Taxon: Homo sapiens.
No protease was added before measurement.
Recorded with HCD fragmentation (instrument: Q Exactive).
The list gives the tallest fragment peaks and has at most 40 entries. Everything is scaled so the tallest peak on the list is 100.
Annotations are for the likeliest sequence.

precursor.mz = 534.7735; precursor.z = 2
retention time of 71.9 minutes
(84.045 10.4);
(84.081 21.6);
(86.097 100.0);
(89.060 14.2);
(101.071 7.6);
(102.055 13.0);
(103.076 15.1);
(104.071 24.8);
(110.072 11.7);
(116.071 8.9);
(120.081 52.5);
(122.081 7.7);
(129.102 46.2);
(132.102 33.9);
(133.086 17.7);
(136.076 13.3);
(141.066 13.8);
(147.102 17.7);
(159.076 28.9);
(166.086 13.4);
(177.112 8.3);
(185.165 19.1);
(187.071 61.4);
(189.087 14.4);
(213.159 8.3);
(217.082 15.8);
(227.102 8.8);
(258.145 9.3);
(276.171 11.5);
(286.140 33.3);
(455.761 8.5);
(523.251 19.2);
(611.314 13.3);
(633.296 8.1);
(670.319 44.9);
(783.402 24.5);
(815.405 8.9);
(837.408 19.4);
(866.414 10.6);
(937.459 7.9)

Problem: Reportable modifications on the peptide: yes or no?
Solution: No.

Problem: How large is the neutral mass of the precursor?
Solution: A neutral mass of 1067.532 Da follows from (m/z − 1.00728) × 2.

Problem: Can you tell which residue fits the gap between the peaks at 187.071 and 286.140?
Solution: For a gap of 99.069, the match is valine (V), with residue mass 99.068.

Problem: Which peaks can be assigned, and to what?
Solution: {"166.09": "y(1) +F", "523.25": "y(4) +KDN", "670.32": "y(5) +F", "783.40": "y(6) +I", "187.07": "b(2) +GE", "286.14": "b(3) +V", "159.08": "a(2)", "258.15": "a(3)", "185.17": "internal VI-CO", "213.16": "internal VI", "276.17": "internal FK", "84.05": "imm(E-H2O)", "84.08": "imm(K-NH3)", "86.10": "imm(L/I)", "102.06": "imm(E)", "120.08": "imm(F)"}

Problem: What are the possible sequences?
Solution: GEVIFKDNF
Confidence: 99%